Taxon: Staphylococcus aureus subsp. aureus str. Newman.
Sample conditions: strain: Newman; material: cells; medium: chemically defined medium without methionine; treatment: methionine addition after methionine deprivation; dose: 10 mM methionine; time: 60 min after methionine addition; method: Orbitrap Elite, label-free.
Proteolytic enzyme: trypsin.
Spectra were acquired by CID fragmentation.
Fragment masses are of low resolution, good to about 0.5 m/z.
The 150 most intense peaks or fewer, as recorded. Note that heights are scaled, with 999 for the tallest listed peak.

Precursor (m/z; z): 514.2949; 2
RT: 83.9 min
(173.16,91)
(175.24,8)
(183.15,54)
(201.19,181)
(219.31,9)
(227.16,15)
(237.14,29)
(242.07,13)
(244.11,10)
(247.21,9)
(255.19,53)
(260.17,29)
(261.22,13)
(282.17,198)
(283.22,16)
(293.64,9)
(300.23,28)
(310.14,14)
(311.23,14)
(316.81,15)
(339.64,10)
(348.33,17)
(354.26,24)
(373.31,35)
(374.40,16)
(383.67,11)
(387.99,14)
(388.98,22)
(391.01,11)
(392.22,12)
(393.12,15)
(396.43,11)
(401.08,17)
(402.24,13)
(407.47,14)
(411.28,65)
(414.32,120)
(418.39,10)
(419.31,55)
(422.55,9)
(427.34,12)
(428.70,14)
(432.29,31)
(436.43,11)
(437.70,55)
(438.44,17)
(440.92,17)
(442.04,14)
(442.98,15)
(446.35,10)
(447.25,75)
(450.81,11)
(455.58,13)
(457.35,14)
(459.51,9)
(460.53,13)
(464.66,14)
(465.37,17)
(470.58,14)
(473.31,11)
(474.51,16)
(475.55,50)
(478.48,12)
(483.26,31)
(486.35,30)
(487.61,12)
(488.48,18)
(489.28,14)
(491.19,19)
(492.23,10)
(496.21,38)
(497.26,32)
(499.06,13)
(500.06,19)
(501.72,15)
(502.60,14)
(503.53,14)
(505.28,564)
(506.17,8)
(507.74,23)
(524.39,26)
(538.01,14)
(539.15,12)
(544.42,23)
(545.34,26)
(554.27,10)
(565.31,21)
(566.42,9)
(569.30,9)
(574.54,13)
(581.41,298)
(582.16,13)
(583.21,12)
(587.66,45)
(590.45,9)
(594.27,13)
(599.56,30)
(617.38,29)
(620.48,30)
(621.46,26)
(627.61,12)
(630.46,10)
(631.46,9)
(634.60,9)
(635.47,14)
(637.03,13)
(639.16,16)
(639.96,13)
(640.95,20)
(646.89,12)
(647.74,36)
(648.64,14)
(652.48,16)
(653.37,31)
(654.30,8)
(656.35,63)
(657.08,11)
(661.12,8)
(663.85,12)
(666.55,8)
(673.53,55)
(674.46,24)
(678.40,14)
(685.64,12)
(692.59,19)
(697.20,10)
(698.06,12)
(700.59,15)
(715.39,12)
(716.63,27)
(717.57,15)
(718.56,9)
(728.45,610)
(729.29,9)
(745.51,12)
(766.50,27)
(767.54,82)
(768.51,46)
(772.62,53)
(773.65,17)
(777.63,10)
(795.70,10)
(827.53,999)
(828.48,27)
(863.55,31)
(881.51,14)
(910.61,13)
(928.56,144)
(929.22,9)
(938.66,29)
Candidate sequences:
1) VTVFGLTYK [0.99]
Monoisotopic mass: 1026.5750 Da
Explained intensity: 60%
Bond coverage: 6 of 8
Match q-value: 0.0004
Taxon: Staphylococcus aureus
Observed mass: 1026.575 Da
Stretches of unproven order: T7-K9
Fragment matches: 827.53 y(7), 728.45 y(6), 505.28 precursor-H2O++, 581.41 y(5), 282.17 b(3)-H2O or y(5)-H2O++, 201.19 b(2), 928.56 y(8), 414.32 y(7)++, 173.16 a(2), 447.25 b(4), 411.28 y(3), 419.31 a(4), 183.15 b(2)-H2O, 863.55 b(8)-H2O, 486.35 b(5)-H2O, 617.38 b(6), 300.23 b(3), 828.48 y(7) isotope, 524.39 y(4), 729.29 y(6) isotope